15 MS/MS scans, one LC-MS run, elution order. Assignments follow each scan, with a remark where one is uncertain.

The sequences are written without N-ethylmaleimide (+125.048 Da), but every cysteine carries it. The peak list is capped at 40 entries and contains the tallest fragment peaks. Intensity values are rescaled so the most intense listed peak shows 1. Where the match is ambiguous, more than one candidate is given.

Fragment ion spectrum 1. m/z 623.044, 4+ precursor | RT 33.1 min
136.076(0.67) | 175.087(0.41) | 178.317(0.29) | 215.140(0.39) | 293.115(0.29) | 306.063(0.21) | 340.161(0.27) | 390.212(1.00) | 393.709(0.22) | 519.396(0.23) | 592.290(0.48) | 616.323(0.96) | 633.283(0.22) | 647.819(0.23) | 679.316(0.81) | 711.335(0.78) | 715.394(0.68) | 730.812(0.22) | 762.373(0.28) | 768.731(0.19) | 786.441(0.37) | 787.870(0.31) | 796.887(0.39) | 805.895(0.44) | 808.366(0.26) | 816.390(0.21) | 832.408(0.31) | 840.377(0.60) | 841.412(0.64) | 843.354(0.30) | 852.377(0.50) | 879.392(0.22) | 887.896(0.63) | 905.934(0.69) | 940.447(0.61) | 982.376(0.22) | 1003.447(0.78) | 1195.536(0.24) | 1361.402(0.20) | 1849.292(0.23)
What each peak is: 390.212 [y4], 616.323 [b5], 679.316 [y6], 905.934 [b17 2+], 715.394 [b6], 136.076 [immonium Y], 841.412 [b16 2+], 887.896 [y17 2+], 940.447 [b18-H2O 2+], 852.377 [y16 2+], 592.290 [y5], 805.895 [b15 2+], 796.887 [b15-H2O 2+], 786.441 [b7], 787.870 [y15 2+], 832.408 [b16-H2O 2+], 843.354 [y16-H2O 2+], 762.373 [b14 2+], 340.161 [y6 2+], 808.366 [y7], 1195.536 [y11], 647.819 [b12 2+], 879.392 [y8]
Possible sequences:
#1 RQPYAVAENAGHQTSAESW(ox)GTGR, 40%

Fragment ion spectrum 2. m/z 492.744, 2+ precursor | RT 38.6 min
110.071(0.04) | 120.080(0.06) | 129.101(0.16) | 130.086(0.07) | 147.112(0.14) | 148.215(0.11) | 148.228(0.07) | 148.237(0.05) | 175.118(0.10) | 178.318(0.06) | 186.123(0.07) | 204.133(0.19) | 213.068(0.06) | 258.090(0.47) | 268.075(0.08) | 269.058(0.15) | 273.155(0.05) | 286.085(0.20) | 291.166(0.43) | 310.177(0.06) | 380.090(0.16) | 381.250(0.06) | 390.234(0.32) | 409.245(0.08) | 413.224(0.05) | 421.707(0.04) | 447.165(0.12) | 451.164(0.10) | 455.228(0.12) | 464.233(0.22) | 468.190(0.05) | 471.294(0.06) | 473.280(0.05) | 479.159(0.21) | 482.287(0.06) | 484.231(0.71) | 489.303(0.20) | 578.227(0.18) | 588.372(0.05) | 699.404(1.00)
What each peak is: 699.404 [y7], 484.231 [p-NH3 2+], 258.090 [a2], 291.166 [y3], 390.234 [y4], 464.233 [y8 2+], 286.085 [b2], 489.303 [y5], 204.133 [y2], 129.101 [y1-H2O], 147.112 [y1], 455.228 [y8-H2O 2+], 268.075 [b2-H2O], 409.245 [int E(-h2o)VVV], 186.123 [y2-H2O], 130.086 [y1-NH3], 310.177 [int E(-h2o)VV], 471.294 [y5-H2O], 273.155 [y3-H2O], 588.372 [y6]
Possible sequences:
#1 GCE(-h2o)VVVSGK, 90%
PTMs: dehydration on E3

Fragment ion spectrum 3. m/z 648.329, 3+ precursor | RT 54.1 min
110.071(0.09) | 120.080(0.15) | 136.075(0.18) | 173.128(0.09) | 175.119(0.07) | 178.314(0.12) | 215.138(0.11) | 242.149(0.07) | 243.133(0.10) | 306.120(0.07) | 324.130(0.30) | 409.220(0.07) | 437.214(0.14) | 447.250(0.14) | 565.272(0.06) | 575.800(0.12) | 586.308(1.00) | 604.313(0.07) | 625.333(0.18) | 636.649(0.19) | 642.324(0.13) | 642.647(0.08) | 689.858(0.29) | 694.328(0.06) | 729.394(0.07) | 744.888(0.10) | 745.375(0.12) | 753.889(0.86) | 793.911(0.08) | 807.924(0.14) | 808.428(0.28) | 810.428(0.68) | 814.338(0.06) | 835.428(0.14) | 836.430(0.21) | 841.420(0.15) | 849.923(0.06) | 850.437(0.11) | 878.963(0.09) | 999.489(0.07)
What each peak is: 586.308 [y16 3+], 753.889 [y14 2+], 810.428 [y15 2+], 324.130 [b3], 689.858 [y13 2+], 625.333 [y12 2+], 120.080 [immonium F], 437.214 [b4], 447.250 [y8 2+], 642.324 [p-H2O 3+], 575.800 [y11 2+], 745.375 [y14-NH3 2+], 110.071 [immonium H], 878.963 [y16 2+], 642.647 [p-NH3 3+], 409.220 [a4], 175.119 [y1], 306.120 [b3-H2O], 242.149 [int LQ], 729.394 [y7-NH3], 565.272 [b5]
Possible sequences:
#1 GEHLQEVGAEFGVTTGRR, 90%
PTMs: none

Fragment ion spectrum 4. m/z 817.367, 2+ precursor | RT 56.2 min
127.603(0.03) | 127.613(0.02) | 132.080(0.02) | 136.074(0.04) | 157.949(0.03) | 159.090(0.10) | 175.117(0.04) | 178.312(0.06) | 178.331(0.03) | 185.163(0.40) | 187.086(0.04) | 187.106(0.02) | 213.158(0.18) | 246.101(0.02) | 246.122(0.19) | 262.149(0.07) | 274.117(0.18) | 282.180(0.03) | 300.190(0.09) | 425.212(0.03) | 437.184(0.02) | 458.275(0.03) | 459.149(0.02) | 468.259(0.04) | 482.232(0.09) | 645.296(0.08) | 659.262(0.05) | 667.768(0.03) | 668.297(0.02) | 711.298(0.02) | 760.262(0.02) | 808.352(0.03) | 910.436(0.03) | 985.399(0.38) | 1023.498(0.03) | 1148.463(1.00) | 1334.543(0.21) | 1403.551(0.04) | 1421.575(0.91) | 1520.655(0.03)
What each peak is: 1148.463 [y9], 1421.575 [y11], 185.163 [a2], 985.399 [y8], 1334.543 [y10], 246.122 [int SW-CO], 274.117 [int SW], 213.158 [b2], 159.090 [immonium W], 482.232 [y4], 300.190 [b3], 645.296 [y5], 262.149 [y2], 659.262 [y10-NH3 2+], 468.259 [b4-H2O], 1403.551 [y11-H2O], 175.117 [y1], 136.074 [immonium Y], 1520.655 [y12], 667.768 [y10 2+], 425.212 [y3], 808.352 [p-H2O 2+], 282.180 [b3-H2O], 187.106 [int VS], 711.298 [y11 2+]
Possible sequences:
#1 LVSWYD(-h2o)NEYGYSR, 55%
#2 LVSWYDNE(-h2o)YGYSR, 35%
Species: Rhodotorula toruloides

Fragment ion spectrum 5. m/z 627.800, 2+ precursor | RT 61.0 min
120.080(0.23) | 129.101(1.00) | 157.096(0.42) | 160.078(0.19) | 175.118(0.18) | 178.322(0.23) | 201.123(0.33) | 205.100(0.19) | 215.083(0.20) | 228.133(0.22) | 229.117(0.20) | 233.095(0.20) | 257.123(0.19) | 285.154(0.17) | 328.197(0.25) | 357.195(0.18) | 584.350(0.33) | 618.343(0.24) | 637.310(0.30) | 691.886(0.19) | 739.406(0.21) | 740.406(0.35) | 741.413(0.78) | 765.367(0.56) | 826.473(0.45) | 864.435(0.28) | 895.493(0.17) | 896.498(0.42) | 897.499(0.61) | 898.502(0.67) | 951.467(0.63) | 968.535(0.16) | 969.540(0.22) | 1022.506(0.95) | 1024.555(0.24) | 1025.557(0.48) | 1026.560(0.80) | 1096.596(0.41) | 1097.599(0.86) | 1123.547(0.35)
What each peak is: 1022.506 [y8], 951.467 [y7], 765.367 [y5], 1123.547 [y9], 637.310 [y4], 864.435 [y6], 120.080 [immonium F], 233.095 [b2], 215.083 [b2-H2O], 205.100 [a2], 175.118 [y1]
Possible sequences:
#1 MTASVQWFER, 99%
PTMs: none

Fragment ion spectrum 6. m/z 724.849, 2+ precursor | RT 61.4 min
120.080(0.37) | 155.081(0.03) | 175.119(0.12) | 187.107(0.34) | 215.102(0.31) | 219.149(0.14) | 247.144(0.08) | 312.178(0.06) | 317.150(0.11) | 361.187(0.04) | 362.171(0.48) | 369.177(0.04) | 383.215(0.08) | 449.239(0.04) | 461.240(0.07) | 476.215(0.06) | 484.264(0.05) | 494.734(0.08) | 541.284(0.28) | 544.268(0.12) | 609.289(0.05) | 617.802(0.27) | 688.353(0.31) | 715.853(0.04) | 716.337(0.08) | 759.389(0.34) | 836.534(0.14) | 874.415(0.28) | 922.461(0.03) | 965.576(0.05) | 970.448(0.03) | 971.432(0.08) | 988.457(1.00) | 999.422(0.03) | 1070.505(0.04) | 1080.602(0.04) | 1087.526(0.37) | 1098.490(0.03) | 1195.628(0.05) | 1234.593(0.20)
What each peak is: 988.457 [y9], 362.171 [b3], 1087.526 [y10], 120.080 [immonium F], 187.107 [a2], 759.389 [y7], 215.102 [b2], 688.353 [y6], 541.284 [y5], 874.415 [y8], 617.802 [y11 2+], 1234.593 [y11], 219.149 [int VF-CO], 175.119 [y1], 544.268 [y10 2+], 247.144 [int VF], 716.337 [p-NH3 2+], 383.215 [y3], 971.432 [y9-NH3], 494.734 [y9 2+], 461.240 [b4], 476.215 [int FVND], 312.178 [y2], 484.264 [y4], 609.289 [y11-NH3 2+], 1070.505 [y10-NH3], 361.187 [int FVN], 970.448 [y9-H2O]
Possible sequences:
#1 DVFVNDAFGTAHR, 99%
PTMs: none

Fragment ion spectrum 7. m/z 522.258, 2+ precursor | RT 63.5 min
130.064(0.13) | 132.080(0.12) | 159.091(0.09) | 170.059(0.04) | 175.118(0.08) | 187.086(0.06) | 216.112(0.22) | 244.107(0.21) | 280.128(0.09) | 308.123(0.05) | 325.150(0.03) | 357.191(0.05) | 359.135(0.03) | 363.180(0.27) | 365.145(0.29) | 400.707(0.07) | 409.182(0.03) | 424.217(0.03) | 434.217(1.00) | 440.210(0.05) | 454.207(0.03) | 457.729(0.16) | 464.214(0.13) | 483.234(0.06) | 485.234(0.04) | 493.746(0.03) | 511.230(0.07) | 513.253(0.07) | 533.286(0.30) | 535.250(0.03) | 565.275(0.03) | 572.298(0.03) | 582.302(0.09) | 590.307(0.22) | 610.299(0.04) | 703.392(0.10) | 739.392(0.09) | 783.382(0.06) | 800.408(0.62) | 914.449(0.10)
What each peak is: 434.217 [y4], 800.408 [y8], 533.286 [y5], 363.180 [y3], 216.112 [a2], 590.307 [y6], 244.107 [b2], 703.392 [y7], 159.091 [immonium W], 582.302 [a6], 175.118 [y1], 513.253 [p-H2O 2+], 511.230 [b5], 400.707 [y8 2+], 483.234 [a5], 783.382 [y8-NH3], 610.299 [b6], 485.234 [y9-NH3 2+], 493.746 [y9 2+], 454.207 [b4]
Possible sequences:
#1 GWD(-h2o)LGVAGMR, 90%
PTMs: dehydration on D3 | Species: Rhodotorula toruloides

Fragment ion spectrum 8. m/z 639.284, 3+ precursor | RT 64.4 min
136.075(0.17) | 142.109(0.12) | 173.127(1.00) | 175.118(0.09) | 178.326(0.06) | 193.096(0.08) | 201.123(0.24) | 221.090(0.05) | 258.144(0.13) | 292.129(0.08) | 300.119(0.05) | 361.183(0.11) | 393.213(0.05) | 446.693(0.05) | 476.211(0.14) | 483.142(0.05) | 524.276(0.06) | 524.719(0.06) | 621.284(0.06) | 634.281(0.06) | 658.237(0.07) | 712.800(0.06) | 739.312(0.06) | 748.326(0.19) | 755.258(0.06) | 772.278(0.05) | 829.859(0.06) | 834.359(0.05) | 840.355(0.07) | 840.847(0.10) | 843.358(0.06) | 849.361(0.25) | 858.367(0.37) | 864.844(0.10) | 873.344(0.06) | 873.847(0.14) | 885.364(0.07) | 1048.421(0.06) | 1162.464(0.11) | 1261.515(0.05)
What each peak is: 173.127 [a2], 858.367 [y15 2+], 849.361 [y15-H2O 2+], 201.123 [b2], 748.326 [y13 2+], 136.075 [immonium Y], 258.144 [b3], 1162.464 [y10], 361.183 [y3], 175.118 [y1], 193.096 [int GY-CO], 292.129 [int GYA], 658.237 [y6], 885.364 [y8], 755.258 [y7-NH3], 739.312 [y13-H2O 2+], 829.859 [y14 2+], 524.719 [y9 2+], 712.800 [y12 2+], 1048.421 [y9], 221.090 [int GY], 1261.515 [y11], 772.278 [y7], 483.142 [y4-NH3]
Possible sequences:
#1 SLGYAYVNYLNSADGER with an aluminium ion in place of three protons (+23.958 Da) (unlocalised), 90%

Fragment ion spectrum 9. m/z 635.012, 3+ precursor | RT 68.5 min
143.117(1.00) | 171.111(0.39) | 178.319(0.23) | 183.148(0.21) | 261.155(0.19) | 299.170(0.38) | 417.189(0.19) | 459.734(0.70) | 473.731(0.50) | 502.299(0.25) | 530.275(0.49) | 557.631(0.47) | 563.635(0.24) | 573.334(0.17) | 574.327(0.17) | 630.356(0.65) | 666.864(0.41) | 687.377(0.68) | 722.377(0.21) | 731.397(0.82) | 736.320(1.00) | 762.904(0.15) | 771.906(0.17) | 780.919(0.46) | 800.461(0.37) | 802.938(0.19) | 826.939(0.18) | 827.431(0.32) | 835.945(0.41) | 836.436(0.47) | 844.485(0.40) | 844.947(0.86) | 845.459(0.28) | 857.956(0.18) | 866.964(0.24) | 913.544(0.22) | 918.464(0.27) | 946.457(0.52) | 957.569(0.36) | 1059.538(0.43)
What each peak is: 143.117 [a2], 736.320 [b7], 731.397 [y8], 630.356 [y7], 946.457 [b9], 1059.538 [b10], 844.485 [y9], 171.111 [b2], 299.170 [b3], 957.569 [y10], 918.464 [a9], 502.299 [y5], 866.964 [y17 2+], 261.155 [y2], 802.938 [y16 2+], 857.956 [y17-H2O 2+], 573.334 [y6]
Possible sequences:
#1 AVQVEGQPIILTGAGALNK plus an aluminium ion in place of three protons (+23.958 Da), site not determined, 90%

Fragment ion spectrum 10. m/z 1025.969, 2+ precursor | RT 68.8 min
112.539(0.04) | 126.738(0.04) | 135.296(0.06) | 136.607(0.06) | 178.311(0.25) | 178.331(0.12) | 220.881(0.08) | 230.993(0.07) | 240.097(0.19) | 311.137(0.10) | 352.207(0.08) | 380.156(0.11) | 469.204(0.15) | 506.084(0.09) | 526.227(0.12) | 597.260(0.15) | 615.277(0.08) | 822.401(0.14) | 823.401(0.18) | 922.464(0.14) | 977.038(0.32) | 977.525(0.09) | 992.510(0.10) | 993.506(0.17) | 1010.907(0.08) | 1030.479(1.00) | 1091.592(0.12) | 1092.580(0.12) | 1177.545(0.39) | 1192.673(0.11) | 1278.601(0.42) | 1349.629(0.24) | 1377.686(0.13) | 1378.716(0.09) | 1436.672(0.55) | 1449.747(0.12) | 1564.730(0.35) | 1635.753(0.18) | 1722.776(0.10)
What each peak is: 1030.479 [y8], 1436.672 [y12], 1278.601 [y10], 1177.545 [y9], 1564.730 [y14], 1349.629 [y11], 240.097 [b2-H2O], 1635.753 [y15], 597.260 [b7-H2O], 469.204 [b5-H2O], 526.227 [b6-H2O], 1722.776 [y16], 311.137 [b3-H2O], 615.277 [b7]
Possible sequences:
#1 EQASAGASATFPMQCSALR, 90%
PTMs: only the fixed ones

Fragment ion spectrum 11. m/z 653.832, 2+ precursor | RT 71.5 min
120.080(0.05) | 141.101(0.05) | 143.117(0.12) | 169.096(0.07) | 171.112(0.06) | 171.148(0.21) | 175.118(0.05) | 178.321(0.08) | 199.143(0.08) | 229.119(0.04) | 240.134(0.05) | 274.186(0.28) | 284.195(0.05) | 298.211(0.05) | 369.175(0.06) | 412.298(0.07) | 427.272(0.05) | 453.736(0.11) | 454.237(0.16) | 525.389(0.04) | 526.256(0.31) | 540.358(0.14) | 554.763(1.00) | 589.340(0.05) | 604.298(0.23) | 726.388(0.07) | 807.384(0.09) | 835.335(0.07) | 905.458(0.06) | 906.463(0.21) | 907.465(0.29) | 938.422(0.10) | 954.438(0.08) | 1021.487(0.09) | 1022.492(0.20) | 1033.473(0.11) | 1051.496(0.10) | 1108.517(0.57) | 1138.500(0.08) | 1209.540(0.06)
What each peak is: 554.763 [y9 2+], 1108.517 [y9], 526.256 [y8 2+], 274.186 [y2], 604.298 [y10 2+], 171.148 [a2], 1033.473 [b9], 1051.496 [y8], 199.143 [b2], 954.438 [y7], 726.388 [y6], 175.118 [y1]
Possible sequences:
#1 VVGPCSIHDVR, 99%
PTMs: only the fixed ones

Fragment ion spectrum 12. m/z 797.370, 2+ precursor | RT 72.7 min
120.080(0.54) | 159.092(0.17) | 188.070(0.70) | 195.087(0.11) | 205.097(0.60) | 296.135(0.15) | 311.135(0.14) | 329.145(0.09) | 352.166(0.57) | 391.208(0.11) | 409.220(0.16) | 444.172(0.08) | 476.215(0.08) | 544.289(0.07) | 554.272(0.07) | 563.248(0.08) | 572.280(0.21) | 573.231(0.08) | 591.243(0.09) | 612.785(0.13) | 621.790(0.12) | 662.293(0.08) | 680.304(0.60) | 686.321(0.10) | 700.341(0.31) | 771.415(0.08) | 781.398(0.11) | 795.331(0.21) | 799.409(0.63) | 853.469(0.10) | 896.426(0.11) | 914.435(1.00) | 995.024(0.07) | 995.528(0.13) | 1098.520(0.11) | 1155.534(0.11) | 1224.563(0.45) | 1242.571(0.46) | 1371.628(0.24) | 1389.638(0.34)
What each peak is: 914.435 [b8], 799.409 [b7], 205.097 [y1], 680.304 [y6], 352.166 [y2], 120.080 [immonium F], 1242.571 [b12], 1224.563 [b12-H2O], 1389.638 [b13], 700.341 [b6], 1371.628 [b13-H2O], 572.280 [b5], 795.331 [y7], 159.092 [immonium W], 409.220 [b4], 296.135 [b3], 612.785 [b12-H2O 2+], 621.790 [b12 2+], 195.087 [b2], 1098.520 [b10], 1155.534 [b11], 391.208 [b4-H2O], 781.398 [b7-H2O], 896.426 [b8-H2O], 686.321 [b13-H2O 2+], 329.145 [int PSGS], 476.215 [int PSGSF], 771.415 [a7], 662.293 [y6-H2O], 554.272 [b5-H2O], 544.289 [a5]
Possible sequences:
#1 GHTLYQVDPSGSFW, 99%
PTMs: none

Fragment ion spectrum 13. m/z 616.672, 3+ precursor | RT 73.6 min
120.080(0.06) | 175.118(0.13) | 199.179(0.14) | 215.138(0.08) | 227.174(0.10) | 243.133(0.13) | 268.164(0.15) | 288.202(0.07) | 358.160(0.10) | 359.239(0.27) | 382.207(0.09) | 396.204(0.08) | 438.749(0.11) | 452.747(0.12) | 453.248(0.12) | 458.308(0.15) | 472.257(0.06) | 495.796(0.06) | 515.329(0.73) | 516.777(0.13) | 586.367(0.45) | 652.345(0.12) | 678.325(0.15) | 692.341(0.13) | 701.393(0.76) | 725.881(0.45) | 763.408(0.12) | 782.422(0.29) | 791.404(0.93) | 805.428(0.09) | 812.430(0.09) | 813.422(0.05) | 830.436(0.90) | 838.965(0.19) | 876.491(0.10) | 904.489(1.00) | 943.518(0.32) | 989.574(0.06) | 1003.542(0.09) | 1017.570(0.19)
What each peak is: 904.489 [b8], 791.404 [b7], 830.436 [y8], 701.393 [y7], 515.329 [y5], 586.367 [y6], 943.518 [y9], 359.239 [y3], 1017.570 [b9], 458.308 [y4], 199.179 [int LL-CO], 243.133 [int LE], 692.341 [b6], 175.118 [y1], 453.248 [b8 2+ M+1], 763.408 [a7], 452.747 [b8 2+], 227.174 [int LL], 358.160 [int LED], 876.491 [a8], 812.430 [y8-H2O], 396.204 [b7 2+], 215.138 [int LE-CO], 288.202 [y2], 989.574 [a9]
Possible sequences:
#1 ISRDYGVLLEDAGVALR selected as M+1, 99%
PTMs: none

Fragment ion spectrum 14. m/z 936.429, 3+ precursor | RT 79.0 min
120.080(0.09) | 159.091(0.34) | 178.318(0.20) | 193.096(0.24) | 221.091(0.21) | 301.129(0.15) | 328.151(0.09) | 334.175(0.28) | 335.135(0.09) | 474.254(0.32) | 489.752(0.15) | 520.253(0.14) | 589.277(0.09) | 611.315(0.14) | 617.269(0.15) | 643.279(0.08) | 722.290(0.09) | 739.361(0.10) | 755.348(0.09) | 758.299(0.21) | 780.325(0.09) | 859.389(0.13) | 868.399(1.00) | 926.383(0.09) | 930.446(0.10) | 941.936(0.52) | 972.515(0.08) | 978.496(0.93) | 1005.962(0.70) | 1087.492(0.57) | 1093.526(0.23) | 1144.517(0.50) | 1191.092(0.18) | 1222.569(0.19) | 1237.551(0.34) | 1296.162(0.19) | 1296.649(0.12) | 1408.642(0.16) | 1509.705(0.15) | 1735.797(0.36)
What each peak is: 868.399 [y15 2+], 978.496 [y9], 1005.962 [y18 2+], 1087.492 [y19 2+], 941.936 [y16 2+], 1144.517 [y20 2+], 1735.797 [y15], 1237.551 [y21 2+], 159.091 [immonium W], 474.254 [y4], 334.175 [b3], 193.096 [a2], 1093.526 [y10], 758.299 [int PQ(deam)TWED], 221.091 [b2], 1222.569 [y11], 1408.642 [y12], 301.129 [int WN], 617.269 [b5-NH3], 489.752 [y9 2+], 1509.705 [y13], 611.315 [y5], 520.253 [b4], 859.389 [y15-H2O 2+], 739.361 [y6], 120.080 [immonium F], 780.325 [b6-NH3], 335.135 [int NYG], 755.348 [y13 2+], 328.151 [int PQ(deam)T]
Possible sequences:
#1 GYIWNYGAFPQ(deam)TWEDPAAQHPETK, 98%
PTMs: deamidation on Q11

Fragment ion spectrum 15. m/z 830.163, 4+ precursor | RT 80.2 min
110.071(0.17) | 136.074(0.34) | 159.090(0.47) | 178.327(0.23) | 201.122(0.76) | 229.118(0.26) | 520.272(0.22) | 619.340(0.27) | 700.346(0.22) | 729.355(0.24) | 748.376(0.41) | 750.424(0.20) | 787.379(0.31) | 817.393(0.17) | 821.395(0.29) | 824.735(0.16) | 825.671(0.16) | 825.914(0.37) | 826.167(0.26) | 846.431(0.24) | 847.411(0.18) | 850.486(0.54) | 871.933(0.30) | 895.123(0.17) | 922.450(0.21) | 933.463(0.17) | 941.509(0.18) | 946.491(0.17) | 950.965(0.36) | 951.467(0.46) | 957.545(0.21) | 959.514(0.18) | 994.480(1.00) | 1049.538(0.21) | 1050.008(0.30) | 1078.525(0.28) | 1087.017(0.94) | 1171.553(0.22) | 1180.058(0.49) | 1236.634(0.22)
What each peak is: 994.480 [y18 2+], 1087.017 [y20 2+], 1180.058 [y21 2+], 159.090 [immonium W], 951.467 [y17 2+ M+1], 950.965 [y17 2+], 136.074 [immonium Y], 871.933 [y15 2+], 846.431 [b8], 1171.553 [y21-NH3 2+], 922.450 [y16 2+], 959.514 [b9], 941.509 [b9-H2O], 110.071 [immonium H], 824.735 [y22 3+]
Possible sequences:
#1 VSYQTGPIIWGQSGTN(deam)GQHAFYQLIHQGTK, 35%

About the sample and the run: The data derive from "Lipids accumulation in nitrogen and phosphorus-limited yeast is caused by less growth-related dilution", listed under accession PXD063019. Organisms in this study: Yarrowia lipolytica and Rhodotorula toruloides. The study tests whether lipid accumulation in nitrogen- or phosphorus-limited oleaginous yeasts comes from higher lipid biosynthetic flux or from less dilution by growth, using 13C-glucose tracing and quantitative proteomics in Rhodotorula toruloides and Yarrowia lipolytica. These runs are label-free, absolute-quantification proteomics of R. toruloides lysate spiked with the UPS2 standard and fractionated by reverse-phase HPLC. Recorded for this sample: strain: IFO0880; material: cells; method: label-free data-dependent acquisition, Orbitrap Fusion Lumos. Proteolysis: trypsin. How were the ions fragmented? By HCD.